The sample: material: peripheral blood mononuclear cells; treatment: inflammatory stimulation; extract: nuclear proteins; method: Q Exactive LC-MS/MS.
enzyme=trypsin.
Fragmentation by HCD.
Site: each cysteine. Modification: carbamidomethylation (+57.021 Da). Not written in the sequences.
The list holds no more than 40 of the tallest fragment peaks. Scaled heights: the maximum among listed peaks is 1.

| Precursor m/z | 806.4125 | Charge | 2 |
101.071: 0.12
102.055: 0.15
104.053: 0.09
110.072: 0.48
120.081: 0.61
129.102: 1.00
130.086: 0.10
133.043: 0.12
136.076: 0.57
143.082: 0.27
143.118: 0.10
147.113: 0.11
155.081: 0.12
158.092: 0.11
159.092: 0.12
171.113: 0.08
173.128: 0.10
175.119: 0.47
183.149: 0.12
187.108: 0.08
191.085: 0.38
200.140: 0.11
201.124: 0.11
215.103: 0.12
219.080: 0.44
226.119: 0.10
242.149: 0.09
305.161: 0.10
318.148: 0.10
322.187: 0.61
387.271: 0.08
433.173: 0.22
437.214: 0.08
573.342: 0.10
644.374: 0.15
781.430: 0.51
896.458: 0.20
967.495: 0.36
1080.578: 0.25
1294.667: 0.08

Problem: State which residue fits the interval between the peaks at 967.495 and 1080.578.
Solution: The residue mass of leucine or isoleucine (L/I) is 113.084, which matches the gap of 113.083.

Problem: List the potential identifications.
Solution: SMVDVLADHAGELVR
Confidence in the match: near certain

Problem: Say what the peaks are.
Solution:
- imm E, 102.06
- imm M, 104.05
- imm H, 110.07
- y1-17, 158.09
- y1, 175.12
- internal VD-28, 187.11
- a2, 191.09
- internal VD, 215.10
- b2, 219.08
- b3, 318.15
- y3, 387.27
- b4, 433.17
- internal LADH, 437.21
- y6, 644.37
- y7, 781.43
- y8, 896.46
- y9, 967.50
- y10, 1080.58
- y12, 1294.67

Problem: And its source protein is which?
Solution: Runt-related transcription factor 3 (RUNX3, Q13761), residues 54 to 68.